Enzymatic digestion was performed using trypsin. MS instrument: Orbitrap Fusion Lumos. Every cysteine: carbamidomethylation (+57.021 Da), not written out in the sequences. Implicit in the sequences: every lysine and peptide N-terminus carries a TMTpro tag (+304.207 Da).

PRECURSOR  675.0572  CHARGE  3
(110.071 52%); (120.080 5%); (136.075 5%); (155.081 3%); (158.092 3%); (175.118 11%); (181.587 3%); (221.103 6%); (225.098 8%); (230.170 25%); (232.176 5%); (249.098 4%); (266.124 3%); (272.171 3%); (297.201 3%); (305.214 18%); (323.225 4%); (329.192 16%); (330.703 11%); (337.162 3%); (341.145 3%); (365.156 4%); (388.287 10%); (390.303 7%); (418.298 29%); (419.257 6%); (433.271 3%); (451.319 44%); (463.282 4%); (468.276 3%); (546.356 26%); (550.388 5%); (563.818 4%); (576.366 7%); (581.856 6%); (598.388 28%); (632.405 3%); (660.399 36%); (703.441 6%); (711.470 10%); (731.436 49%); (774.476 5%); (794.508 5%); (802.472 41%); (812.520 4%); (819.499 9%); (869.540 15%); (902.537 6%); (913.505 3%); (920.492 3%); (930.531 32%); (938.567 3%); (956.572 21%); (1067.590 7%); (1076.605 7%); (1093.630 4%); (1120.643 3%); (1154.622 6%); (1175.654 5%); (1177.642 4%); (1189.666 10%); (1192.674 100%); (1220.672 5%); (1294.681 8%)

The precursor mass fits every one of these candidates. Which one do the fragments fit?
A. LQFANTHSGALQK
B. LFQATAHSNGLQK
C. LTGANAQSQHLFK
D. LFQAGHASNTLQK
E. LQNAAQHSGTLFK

E

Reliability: very high
Matched peaks: imm(H) at 110.071; imm(F) at 120.080; internal HS at 225.098; internal QH at 266.124; whole tag at 305.214; internal AQH at 337.162; a1 at 390.303; b1 at 418.298; y1 at 451.319; b2 at 546.356; y2 at 598.388; a3 at 632.405; b3 at 660.399; a4 at 703.441; y3 at 711.470; b4 at 731.436; a5 at 774.476; y4-H2O at 794.508; b5 at 802.472; y4 at 812.520; y5 at 869.540; a6 at 902.537; b6-NH3 at 913.505; b6 at 930.531; y6-H2O at 938.567; y6 at 956.572; b7 at 1067.590; y7-NH3 at 1076.605; y7 at 1093.630; b8 at 1154.622; b10-H2O at 1294.681